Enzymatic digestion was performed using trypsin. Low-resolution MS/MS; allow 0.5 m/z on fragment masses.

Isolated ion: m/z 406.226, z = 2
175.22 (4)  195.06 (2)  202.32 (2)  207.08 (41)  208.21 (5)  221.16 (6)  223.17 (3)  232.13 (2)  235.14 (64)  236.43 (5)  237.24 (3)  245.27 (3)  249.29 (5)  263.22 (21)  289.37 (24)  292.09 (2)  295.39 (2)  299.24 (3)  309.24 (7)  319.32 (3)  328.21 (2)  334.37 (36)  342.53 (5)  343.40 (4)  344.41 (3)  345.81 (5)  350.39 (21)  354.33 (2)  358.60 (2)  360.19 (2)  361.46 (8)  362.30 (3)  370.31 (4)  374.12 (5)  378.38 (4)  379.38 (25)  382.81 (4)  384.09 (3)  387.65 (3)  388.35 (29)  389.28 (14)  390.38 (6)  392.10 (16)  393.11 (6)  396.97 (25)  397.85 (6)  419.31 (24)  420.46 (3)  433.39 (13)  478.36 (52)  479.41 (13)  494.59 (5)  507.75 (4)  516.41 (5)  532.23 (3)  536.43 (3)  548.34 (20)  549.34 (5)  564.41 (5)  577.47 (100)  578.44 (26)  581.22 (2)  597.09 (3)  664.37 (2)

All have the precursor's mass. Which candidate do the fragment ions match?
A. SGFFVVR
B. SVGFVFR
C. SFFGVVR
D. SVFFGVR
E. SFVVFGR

Option E. Matched b and y ion counts: 4 for A, 2 for B, 5 for C, 4 for D and 10 for E.

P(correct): 98%
Fragment annotation:
- y5, 577.47
- b2, 235.14
- y4, 478.36
- a2, 207.08
- b3, 334.37
- y5 isotope, 578.44
- y3, 379.38
- y5(2+), 289.37
- b4, 433.39
- y4 isotope, 479.41
- y1, 175.22